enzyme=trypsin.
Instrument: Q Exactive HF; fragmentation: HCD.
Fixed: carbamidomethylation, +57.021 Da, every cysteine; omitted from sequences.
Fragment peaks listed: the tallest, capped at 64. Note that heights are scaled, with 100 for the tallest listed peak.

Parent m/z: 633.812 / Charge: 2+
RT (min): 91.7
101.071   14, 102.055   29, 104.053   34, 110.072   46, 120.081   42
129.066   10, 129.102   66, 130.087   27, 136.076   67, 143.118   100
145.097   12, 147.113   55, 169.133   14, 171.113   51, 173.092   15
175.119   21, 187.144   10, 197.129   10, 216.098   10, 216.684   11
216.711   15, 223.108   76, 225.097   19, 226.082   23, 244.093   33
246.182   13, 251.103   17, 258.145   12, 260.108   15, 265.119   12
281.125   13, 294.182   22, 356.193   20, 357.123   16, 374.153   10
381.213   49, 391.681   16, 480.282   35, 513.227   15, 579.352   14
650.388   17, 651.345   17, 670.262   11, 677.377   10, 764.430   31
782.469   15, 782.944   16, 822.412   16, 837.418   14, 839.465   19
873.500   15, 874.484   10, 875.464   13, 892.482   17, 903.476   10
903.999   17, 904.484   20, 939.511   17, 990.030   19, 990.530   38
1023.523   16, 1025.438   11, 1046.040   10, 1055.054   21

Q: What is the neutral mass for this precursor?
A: 1265.609 Da, calculated as (m/z − 1.00728) × 2.

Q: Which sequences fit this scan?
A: ENMQNAVVSFK
Conf.: 0.99
Other contenders: none in contention

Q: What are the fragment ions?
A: 101.071 -> imm(Q), 102.055 -> a1, 104.053 -> imm(M), 120.081 -> imm(F), 129.102 -> y1-H2O, 130.087 -> y1-NH3, 147.113 -> y1, 216.098 -> a2, 226.082 -> b2-H2O, 244.093 -> b2, 294.182 -> y2, 357.123 -> b3-H2O, 374.153 -> int. NMQ, 381.213 -> y3, 480.282 -> y4, 579.352 -> y5, 650.388 -> y6, 670.262 -> b6-H2O, 764.430 -> y7, 874.484 -> y8-H2O, 875.464 -> y8-NH3, 892.482 -> y8, 1023.523 -> y9

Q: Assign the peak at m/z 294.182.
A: Peak at m/z 294.182, assigned y2: the last 2 residues (FK), charge 1+.

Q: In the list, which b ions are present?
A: b2.

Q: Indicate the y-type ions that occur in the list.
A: y1, y2, y3, y4, y5, y6, y7, y8 and y9.

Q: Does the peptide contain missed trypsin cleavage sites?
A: None were missed.